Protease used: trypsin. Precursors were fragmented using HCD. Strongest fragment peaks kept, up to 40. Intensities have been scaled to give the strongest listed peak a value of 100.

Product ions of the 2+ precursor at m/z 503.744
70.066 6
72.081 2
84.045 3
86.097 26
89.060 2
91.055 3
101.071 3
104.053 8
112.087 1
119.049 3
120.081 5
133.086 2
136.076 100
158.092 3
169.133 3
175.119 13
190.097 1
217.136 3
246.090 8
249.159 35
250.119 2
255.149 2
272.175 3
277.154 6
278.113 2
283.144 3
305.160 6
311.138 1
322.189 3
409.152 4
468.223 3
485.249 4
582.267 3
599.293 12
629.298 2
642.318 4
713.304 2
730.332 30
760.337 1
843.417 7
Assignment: YLMNYFR (confidence 0.99)
Modifications: none
Backbone bonds with an ion: 6 of 6
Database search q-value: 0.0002
Neutral mass: 1005.473 Da
Order not fixed by the main ion series: none
Peak assignments:
70.066 6 n/a
72.081 2 n/a
84.045 3 n/a
86.097 26 imm. L/I
89.060 2 n/a
91.055 3 n/a
101.071 3 n/a
104.053 8 imm. M
112.087 1 imm. R-NH3
119.049 3 n/a
120.081 5 imm. F
133.086 2 n/a
136.076 100 imm. Y
158.092 3 y1-NH3
169.133 3 n/a
175.119 13 y1
190.097 1 n/a
217.136 3 n/a
246.090 8 internal MN
249.159 35 a2
250.119 2 internal NY-CO
255.149 2 n/a
272.175 3 n/a
277.154 6 b2
278.113 2 internal NY
283.144 3 internal YF-CO
305.160 6 y2-NH3
311.138 1 internal YF
322.189 3 y2
409.152 4 internal MNY
468.223 3 y3-NH3
485.249 4 y3
582.267 3 y4-NH3
599.293 12 y4
629.298 2 n/a
642.318 4 n/a
713.304 2 y5-NH3
730.332 30 y5
760.337 1 n/a
843.417 7 y6